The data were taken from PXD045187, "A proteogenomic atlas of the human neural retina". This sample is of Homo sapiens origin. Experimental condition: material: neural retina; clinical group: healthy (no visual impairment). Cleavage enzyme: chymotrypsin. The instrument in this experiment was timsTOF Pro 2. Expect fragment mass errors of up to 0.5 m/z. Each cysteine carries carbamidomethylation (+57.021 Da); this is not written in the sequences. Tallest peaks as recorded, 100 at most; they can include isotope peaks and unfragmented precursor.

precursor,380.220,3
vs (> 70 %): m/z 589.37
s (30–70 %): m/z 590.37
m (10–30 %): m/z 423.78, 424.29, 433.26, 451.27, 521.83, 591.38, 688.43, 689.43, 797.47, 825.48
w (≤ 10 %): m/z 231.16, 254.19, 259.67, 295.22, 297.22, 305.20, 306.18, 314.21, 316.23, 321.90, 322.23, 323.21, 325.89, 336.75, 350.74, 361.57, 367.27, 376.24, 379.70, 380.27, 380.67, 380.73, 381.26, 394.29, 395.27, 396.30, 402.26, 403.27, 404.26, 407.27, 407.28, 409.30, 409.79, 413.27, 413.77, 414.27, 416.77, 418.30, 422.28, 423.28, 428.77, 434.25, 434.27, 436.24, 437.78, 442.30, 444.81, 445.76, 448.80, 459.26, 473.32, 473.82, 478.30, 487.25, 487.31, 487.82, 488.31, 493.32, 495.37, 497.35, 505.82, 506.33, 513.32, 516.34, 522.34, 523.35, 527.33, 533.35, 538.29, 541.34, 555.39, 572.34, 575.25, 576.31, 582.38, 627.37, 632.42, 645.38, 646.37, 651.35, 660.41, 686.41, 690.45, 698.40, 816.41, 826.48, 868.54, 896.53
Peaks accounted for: 589.37 -> y5 | 688.43 -> y6 | 825.48 -> y7 | 314.21 -> b4 | 451.27 -> b5 | 487.31 -> b10++ | 572.34 -> y5-NH3 | 433.26 -> b5-H2O | 434.25 -> b5-H2O isotope | 590.37 -> y5 isotope | 689.43 -> y6 isotope | 826.48 -> y7 isotope
Best candidate: GAGKHVPRAVF (confidence 99%)
Calculated monoisotopic mass: 1137.6407 Da
Intensity explained: 37%
Cleavages seen: 4 of 10
Cleavage: one end was not made by the enzyme